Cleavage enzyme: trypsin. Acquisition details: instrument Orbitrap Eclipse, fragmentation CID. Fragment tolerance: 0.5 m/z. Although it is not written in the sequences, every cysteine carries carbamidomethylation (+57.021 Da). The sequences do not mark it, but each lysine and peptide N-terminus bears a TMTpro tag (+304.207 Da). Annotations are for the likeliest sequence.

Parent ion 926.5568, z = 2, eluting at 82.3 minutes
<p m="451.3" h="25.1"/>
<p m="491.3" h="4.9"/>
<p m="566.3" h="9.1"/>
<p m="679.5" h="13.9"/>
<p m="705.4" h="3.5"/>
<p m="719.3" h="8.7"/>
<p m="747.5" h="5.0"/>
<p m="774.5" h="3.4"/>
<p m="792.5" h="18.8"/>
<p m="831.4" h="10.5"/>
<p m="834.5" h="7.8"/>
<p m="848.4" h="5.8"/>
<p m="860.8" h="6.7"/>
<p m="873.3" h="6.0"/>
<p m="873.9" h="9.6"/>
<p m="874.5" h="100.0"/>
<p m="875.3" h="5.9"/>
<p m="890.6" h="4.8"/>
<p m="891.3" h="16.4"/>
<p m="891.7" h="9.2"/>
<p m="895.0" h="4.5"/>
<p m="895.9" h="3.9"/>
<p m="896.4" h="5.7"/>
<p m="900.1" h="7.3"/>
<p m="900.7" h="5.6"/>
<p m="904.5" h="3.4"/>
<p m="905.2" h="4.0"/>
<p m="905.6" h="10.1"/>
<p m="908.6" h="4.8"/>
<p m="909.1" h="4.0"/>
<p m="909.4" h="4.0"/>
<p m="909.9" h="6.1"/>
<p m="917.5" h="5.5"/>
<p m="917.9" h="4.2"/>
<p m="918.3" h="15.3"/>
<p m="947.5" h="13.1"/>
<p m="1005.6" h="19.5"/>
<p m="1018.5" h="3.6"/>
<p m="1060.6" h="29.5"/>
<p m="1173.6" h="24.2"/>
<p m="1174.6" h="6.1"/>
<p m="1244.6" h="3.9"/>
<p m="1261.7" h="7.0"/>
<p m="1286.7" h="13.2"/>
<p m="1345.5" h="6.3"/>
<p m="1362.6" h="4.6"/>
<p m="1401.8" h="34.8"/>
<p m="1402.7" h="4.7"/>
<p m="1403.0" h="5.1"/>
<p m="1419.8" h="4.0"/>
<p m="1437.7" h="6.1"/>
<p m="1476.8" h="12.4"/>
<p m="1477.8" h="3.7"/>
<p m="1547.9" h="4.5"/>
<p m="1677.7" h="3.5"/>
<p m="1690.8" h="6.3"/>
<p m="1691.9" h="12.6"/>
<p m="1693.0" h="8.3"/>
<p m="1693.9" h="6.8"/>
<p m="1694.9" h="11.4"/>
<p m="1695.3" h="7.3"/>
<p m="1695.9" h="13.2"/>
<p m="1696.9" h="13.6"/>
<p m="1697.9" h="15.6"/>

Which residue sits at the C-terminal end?
The residue is lysine (K).

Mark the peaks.
y1 +K (451.3); y2 +D (566.3); y3 +L (679.5); y4 +L (792.5); y5 +L (905.6); y6 +L (1018.5); y8 +NE (1261.7); y10 +GT (1419.8); y11 +G (1476.8); b5 (705.4); b6 +E (834.5); b7 +L (947.5); b8 +L (1060.6); b9 +L (1173.6); b10 +L (1286.7); b11 +D (1401.8); y4-H2O (774.5); precursor-H2O(2+) (917.5); precursor-NH3(2+) (918.3); b9+i (1174.6); b11+i (1402.7); y11+i (1477.8)

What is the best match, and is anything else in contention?
1. AGGTNELLLLDK - 99%

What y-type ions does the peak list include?
y1, y2, y3, y4, y5, y6, y8, y10 and y11.

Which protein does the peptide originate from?
ABC-type quaternary amine transporter (KY5_3073, A0A291Q8P9), residues 304 to 315.